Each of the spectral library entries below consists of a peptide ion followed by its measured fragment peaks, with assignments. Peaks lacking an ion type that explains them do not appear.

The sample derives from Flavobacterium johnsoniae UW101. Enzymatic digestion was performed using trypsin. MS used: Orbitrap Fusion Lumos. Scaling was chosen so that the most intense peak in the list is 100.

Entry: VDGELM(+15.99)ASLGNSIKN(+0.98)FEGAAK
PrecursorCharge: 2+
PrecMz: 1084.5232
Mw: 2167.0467
mz: [218.149,272.123,272.159,300.154,302.097,346.207,401.165,415.180,475.249,622.317,737.343,865.437,1236.616,1349.696,1436.726,1507.766]
relInt: [25,21,26,22,37,45,20,22,24,88,100,52,65,29,20,24]
annotation: ["y(2)","b(3)","y(3)-NH3","GEL internal","DGE internal","y(4)","b(4)","DGEL internal","y(5)","y(6)","y(7)","y(8)","y(12)","y(13)","y(14)","y(15)"]
Probability: 99%

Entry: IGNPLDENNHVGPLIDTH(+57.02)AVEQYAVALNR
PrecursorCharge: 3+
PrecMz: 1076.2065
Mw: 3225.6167
mz: [175.118,252.108,285.155,326.170,382.208,473.282,643.383,714.371,806.448,934.505,984.007,1012.530,1045.536,1063.547,1104.504,1162.615,1233.650,1427.721,1471.735,1528.777,1643.807,1644.817]
relInt: [27,13,12,25,12,21,19,11,23,32,13,25,12,70,11,75,100,24,15,19,15,20]
annotation: ["y(1)","NH internal","b(3)","PLD internal","b(4)","y(4)","y(6)","y(12) 2+","y(7)","y(8)","y(17) 2+","y(18) 2+","y(9)-H2O","y(9)","b(10)","y(10)","y(11)","y(12)","y(26) 2+","y(13)","y(14)","y(14) M+1"]
Probability: 90%